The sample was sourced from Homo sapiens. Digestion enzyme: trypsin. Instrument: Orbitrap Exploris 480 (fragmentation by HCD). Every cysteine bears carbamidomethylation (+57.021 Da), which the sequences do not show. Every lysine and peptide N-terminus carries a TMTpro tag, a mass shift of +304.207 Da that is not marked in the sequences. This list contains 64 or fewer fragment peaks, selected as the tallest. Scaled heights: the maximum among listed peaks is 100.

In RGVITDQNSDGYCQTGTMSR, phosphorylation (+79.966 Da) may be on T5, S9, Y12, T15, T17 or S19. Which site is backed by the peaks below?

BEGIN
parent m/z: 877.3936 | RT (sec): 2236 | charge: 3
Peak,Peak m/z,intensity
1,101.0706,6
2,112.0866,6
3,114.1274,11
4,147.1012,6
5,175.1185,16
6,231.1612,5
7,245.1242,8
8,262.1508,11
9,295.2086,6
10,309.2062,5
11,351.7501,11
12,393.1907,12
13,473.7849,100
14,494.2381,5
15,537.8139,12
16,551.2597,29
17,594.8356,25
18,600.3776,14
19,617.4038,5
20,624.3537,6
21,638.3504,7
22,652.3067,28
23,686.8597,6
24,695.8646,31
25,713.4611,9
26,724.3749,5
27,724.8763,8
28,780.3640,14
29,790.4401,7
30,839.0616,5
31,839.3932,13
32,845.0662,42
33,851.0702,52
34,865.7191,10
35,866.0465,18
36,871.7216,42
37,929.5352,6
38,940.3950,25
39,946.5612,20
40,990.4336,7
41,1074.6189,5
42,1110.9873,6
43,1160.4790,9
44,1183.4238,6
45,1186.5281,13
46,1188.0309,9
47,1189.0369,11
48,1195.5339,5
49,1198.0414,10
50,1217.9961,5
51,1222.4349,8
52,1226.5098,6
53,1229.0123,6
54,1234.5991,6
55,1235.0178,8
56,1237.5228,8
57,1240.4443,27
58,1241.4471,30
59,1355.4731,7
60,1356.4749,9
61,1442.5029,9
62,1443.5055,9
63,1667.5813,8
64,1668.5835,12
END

The location is Y12: RGVITDQNSDGY[Phospho]CQTGTMSR. The evidence from b10^2 at 695.8646, y10 at 1240.4443 and y11 at 1355.4731 fits Y12 and not S9. A fit to y6 at 652.3067, y7 at 780.3640 and y8 at 940.3950 is obtained with Y12 and not with T15. The observation of y5 at 551.2597, y6 at 652.3067 and y8 at 940.3950 is consistent with Y12 and inconsistent with T17.

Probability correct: 99%
Peak identities: Imm-Q 101.0706, Imm-R-17 112.0866, y1 175.1185, b1^2 231.1612, y2-17 245.1242, y2 262.1508, b3^2 309.2062, y3 393.1907, b6^2 473.7849, y4 494.2381, b7^2 537.8139, y5 551.2597, b8^2 594.8356, b3-17 600.3776, b3 617.4038, b9^2 638.3504, y6 652.3067, b10-18^2 686.8597, b10^2 695.8646, b4-17 713.4611, b11^2 724.3749, b11^2 isotope 724.8763, y7 780.3640, parent-17^3 871.7216, b6-17 929.5352, y8 940.3950, b6 946.5612, b7 1074.6189, b17-17^2 1110.9873, y9 1183.4238, y10-18 1222.4349, y10 1240.4443, y10 isotope 1241.4471, y11 1355.4731, y11 isotope 1356.4749, y12 1442.5029, y12 isotope 1443.5055, y14-17 1667.5813, y14-17 isotope 1668.5835